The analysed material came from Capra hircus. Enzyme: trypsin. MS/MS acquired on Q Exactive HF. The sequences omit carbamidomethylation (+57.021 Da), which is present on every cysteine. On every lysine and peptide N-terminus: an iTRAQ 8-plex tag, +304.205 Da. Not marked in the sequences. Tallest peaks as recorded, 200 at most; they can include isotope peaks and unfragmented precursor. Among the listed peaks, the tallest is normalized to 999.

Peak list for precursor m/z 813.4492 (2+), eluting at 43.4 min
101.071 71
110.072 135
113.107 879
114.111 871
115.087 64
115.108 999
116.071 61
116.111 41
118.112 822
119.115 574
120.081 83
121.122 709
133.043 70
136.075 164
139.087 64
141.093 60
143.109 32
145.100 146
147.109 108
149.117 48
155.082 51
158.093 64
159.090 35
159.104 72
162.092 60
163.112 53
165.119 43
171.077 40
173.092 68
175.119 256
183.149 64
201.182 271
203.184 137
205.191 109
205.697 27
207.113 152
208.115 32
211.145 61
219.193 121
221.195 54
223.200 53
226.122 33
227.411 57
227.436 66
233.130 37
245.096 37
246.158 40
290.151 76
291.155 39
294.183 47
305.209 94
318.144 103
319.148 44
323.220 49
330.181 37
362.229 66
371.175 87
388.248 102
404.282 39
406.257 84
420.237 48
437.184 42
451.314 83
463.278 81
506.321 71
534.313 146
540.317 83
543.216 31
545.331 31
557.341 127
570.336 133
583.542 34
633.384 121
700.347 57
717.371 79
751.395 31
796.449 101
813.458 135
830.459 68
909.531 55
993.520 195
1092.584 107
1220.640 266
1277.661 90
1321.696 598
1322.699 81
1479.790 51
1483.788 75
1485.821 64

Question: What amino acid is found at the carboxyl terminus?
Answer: That is arginine (R).

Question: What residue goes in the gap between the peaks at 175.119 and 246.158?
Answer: Delta = 71.039; match: alanine (A) (residue mass 71.037).

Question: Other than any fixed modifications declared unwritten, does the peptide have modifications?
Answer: Modifications to report: none.

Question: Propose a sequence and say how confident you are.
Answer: TGAVYLCPLTAR 0.99

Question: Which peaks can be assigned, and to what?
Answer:
mz,ion
175.119,y1
246.158,y2
557.341,y5
717.371,y6
830.459,y7
993.520,y8
1092.584,y9
1220.640,y11
406.257,b1
463.278,b2
534.313,b3
633.384,b4
796.449,b5
909.531,b6
158.093,y1-NH3
330.181,y3-NH3
540.317,y5-NH3
700.347,y6-NH3
506.321,a3
371.175,LCP internal
437.184,YLC internal
133.043,immonium C(cam)
136.075,immonium Y
305.209,whole tag
113.107,reporter
114.111,reporter
115.108,reporter
116.111,reporter
118.112,reporter
119.115,reporter
121.122,reporter

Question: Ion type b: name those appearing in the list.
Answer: b1, b2, b3, b4, b5 and b6.

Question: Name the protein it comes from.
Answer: Integrin subunit alpha 3 (ITGA3, A0A452EQG6), residues 88 to 99 (not unique: other genes encoding it, 2).